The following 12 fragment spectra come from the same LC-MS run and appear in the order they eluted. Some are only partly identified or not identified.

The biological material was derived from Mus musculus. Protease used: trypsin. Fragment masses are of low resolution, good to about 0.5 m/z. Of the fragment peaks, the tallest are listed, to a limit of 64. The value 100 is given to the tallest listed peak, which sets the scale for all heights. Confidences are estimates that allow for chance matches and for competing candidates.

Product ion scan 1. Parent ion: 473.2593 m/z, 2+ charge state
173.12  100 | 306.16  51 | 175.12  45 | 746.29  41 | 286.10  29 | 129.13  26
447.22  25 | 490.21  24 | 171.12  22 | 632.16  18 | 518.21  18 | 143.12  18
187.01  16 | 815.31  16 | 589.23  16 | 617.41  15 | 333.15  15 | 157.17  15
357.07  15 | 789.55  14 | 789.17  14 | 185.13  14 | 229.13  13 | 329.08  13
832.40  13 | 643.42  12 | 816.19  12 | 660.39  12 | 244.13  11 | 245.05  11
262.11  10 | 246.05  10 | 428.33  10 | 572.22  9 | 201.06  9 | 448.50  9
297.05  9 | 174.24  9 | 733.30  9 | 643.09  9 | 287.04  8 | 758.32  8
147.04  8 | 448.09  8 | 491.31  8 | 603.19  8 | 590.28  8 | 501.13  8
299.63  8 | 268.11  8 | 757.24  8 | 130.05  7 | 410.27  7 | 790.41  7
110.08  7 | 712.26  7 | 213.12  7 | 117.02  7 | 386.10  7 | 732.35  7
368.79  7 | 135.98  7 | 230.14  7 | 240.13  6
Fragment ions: none made
Sequence: unknown
Measured neutral mass: 944.504 Da

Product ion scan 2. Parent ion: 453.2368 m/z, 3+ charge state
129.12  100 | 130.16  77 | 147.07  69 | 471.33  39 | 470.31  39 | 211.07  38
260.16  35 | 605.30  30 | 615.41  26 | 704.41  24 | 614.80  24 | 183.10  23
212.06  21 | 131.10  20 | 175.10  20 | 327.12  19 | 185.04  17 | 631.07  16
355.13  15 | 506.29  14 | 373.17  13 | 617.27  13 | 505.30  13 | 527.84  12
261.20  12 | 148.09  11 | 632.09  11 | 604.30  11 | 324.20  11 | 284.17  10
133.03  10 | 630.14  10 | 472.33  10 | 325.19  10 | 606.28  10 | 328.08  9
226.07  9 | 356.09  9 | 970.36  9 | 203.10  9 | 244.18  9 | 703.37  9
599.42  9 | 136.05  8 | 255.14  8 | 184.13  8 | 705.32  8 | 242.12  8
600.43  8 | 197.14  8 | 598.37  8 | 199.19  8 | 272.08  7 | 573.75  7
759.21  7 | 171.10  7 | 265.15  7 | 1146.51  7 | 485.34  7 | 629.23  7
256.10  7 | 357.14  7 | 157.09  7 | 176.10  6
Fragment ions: none made
Sequence: no peptide assigned
Measured neutral mass: 1356.689 Da

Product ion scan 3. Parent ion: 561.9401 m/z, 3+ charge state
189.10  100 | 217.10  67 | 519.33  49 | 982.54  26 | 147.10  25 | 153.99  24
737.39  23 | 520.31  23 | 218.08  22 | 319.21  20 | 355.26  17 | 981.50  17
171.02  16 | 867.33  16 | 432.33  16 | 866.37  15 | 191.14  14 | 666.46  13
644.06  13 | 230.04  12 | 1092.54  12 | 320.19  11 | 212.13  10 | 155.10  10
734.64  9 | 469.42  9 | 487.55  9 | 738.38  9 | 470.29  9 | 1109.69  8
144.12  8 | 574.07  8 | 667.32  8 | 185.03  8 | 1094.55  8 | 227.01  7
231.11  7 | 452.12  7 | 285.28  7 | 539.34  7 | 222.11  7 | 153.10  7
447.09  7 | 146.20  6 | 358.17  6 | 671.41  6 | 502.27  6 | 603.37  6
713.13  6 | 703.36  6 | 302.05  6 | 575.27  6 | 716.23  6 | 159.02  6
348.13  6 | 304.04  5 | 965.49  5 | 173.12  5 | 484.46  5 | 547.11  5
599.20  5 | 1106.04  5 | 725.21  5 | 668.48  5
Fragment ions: none made
Sequence: no confident match
Measured neutral mass: 1682.798 Da

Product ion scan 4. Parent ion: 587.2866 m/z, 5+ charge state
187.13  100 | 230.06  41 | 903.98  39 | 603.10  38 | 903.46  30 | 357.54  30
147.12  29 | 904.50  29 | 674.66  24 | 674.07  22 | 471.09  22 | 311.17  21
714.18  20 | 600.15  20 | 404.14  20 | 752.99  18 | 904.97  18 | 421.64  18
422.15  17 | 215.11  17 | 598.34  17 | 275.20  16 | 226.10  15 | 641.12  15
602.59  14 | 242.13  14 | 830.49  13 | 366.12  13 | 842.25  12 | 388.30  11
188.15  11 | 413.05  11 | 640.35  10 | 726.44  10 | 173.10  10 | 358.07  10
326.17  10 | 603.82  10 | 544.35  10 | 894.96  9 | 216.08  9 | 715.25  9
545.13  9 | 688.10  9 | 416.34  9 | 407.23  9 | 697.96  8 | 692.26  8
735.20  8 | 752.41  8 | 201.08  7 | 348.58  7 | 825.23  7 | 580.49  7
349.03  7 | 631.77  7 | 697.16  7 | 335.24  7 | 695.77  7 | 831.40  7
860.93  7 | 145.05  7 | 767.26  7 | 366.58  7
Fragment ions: 147.12 is y1 | 275.20 is y2 | 311.17 is b2 | 388.30 is y3 | 471.09 is b3 | 598.34 is y5 | 600.15 is b4 | 603.10 is y15³⁺ | 631.77 is y10²⁺ | 695.77 is y11²⁺ | 697.16 is b5-NH3 | 714.18 is b5 | 726.44 is y6 | 752.41 is y12²⁺ | 825.23 is b6-NH3 | 842.25 is b6 | 903.98 is y15²⁺
Sequence: YM[+15.9949]C[+57.0215]ENQATISSKLQTC[+57.0215]C[+57.0215]DKPLLKK
Est. probability: 0.99
Theoretical neutral mass: 2931.3963 Da | Measured neutral mass: 2931.397 Da | Residues whose order the peaks leave open: Y1-M2, A7-I9, S10-K12, T15-D18, P20-L21

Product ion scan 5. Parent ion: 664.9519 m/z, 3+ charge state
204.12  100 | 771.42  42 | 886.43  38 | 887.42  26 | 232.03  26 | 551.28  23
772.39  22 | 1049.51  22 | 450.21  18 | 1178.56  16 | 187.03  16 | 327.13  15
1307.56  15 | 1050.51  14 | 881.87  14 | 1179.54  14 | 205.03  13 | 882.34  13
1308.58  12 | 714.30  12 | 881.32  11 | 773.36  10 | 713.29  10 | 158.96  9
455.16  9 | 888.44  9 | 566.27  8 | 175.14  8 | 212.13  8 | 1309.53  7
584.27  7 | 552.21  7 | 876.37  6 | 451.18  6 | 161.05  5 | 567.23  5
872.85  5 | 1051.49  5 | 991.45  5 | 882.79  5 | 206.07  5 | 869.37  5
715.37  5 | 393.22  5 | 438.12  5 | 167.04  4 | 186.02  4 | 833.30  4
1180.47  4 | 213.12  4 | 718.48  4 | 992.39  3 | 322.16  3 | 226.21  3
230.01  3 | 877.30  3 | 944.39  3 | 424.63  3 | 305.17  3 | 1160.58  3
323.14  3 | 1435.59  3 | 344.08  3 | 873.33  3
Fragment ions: none made
Sequence: no confident match
Measured neutral mass: 1991.834 Da

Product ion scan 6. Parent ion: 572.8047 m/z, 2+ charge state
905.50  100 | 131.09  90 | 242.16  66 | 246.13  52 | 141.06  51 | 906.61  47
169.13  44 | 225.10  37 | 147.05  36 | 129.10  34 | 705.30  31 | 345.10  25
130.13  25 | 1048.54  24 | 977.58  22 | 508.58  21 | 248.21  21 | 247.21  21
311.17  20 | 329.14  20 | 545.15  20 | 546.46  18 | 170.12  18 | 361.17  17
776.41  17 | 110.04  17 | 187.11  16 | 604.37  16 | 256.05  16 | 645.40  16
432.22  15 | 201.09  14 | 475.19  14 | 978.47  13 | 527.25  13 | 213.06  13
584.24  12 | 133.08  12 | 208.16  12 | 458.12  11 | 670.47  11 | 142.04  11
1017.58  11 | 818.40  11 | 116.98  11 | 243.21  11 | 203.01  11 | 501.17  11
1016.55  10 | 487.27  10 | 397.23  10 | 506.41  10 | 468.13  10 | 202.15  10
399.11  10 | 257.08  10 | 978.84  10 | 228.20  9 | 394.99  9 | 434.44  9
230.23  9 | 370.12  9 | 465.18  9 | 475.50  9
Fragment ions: none made
Sequence: no peptide assigned
Measured neutral mass: 1143.595 Da

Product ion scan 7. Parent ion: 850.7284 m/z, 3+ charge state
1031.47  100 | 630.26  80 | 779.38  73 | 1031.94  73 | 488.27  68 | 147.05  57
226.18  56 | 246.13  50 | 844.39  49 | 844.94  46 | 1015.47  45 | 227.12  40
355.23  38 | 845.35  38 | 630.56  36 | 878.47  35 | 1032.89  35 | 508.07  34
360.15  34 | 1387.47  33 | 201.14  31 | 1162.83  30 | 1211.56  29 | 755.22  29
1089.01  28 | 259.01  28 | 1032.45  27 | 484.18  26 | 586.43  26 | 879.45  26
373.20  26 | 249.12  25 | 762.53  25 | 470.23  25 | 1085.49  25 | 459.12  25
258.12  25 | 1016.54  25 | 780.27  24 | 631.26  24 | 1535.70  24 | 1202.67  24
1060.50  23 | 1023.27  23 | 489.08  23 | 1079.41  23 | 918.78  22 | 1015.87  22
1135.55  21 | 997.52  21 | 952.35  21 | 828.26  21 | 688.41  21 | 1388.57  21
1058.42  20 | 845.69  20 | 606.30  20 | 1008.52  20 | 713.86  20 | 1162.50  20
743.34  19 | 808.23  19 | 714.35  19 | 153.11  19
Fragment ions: none made
Sequence: not identified
Measured neutral mass: 2549.163 Da

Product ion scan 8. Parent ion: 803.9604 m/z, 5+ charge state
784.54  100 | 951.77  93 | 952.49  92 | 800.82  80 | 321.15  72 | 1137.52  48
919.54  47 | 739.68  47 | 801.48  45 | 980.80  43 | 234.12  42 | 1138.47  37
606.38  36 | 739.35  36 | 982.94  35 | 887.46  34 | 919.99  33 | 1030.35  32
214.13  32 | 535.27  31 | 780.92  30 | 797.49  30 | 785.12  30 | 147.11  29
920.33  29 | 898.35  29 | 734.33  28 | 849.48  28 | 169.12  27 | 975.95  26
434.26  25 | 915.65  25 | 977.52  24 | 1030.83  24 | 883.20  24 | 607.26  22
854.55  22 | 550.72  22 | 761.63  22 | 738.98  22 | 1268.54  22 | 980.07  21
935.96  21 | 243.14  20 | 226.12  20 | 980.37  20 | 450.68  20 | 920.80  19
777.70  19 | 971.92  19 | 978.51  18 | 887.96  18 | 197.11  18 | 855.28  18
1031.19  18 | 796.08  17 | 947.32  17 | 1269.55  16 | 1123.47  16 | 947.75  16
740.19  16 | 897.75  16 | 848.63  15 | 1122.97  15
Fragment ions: none made
Sequence: unidentified
Measured neutral mass: 4014.766 Da

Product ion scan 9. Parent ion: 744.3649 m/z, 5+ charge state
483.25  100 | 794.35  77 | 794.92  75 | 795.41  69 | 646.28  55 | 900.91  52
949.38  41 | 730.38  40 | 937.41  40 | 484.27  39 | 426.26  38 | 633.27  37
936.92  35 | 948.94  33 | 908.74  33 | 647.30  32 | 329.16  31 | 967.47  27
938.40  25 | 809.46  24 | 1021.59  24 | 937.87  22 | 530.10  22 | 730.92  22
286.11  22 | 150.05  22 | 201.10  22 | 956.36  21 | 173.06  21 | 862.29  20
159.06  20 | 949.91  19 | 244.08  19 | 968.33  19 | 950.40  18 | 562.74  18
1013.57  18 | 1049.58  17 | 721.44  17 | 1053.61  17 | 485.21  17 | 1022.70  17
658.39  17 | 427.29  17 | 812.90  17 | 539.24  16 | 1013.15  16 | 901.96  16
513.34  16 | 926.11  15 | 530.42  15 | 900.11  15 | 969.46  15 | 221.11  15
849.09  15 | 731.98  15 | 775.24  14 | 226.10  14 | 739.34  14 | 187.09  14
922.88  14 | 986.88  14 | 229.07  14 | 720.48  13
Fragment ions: none made
Sequence: unidentified
Measured neutral mass: 3716.788 Da

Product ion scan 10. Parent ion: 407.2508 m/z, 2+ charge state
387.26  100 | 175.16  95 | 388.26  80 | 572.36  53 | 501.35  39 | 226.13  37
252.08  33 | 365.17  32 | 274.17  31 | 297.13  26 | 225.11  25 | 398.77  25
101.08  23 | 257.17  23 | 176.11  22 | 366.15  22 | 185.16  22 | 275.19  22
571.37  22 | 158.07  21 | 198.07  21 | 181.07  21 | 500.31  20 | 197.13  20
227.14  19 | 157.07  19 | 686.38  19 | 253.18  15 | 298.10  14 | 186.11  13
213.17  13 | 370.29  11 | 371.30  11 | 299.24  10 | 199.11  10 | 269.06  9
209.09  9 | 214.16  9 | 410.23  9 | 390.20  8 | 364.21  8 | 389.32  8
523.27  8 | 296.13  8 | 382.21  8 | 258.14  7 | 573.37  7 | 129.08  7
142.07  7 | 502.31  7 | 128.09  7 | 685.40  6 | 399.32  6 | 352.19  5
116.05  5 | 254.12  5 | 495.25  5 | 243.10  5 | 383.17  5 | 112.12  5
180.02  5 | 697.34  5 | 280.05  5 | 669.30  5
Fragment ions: 101.08 is a1 | 157.07 is y1-H2O | 158.07 is y1-NH3 | 175.16 is y1 | 257.17 is b2 | 274.17 is y2 | 352.19 is b3-H2O | 370.29 is b3 | 387.26 is y3 | 410.23 is b4-NH3 | 523.27 is b5-NH3 | 685.40 is y6
Sequence: QQLGLVR
Est. probability: 0.85
Theoretical neutral mass: 812.4868 Da | Measured neutral mass: 812.487 Da | Residues whose order the peaks leave open: none

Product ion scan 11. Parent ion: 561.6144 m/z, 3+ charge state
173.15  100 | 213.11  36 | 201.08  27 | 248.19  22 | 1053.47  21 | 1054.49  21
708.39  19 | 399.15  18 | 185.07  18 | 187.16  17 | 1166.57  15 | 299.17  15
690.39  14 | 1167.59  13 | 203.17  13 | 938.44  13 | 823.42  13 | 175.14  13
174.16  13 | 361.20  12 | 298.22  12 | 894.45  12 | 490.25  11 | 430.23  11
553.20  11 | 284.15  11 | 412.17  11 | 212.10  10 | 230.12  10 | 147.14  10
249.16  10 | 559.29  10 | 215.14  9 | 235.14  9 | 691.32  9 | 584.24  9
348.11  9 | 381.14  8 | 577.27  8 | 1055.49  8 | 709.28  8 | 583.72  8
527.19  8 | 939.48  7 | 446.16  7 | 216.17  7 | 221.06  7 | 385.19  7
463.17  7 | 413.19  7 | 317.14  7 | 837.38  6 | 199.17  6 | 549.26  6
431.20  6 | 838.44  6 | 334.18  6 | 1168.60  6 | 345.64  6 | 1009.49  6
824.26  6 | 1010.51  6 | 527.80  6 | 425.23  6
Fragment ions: 147.14 is y1 | 175.14 is a2 | 185.07 is b2-H2O | 203.17 is b2 | 284.15 is b3-H2O | 381.14 is b4-H2O | 399.15 is b4 | 463.17 is y8²⁺ | 527.19 is y9²⁺ | 1053.47 is y9 | 1166.57 is y10-H2O or b11-NH3
Sequence: SDVPVMQSNPKQHSK with an M+1 precursor
Est. probability: 0.35
Measured neutral mass: 1681.821 Da (M+1 peak)

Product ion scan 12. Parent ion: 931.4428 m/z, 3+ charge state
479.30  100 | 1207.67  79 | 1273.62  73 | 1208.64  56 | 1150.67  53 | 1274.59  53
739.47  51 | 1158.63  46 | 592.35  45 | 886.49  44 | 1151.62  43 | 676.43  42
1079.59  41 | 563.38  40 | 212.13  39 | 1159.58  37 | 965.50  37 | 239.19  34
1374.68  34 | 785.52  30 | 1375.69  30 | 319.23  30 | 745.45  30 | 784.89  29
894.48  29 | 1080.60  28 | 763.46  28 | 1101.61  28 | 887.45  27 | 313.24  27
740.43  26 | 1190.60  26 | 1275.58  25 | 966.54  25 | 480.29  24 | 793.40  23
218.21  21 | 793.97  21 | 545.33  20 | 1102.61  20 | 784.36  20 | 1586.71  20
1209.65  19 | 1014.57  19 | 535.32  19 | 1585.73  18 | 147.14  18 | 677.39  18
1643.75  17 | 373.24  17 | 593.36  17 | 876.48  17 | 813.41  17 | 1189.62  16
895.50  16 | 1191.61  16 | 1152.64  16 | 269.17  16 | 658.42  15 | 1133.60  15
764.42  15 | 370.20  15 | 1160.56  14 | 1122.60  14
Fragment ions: none made
Sequence: unknown
Measured neutral mass: 2791.307 Da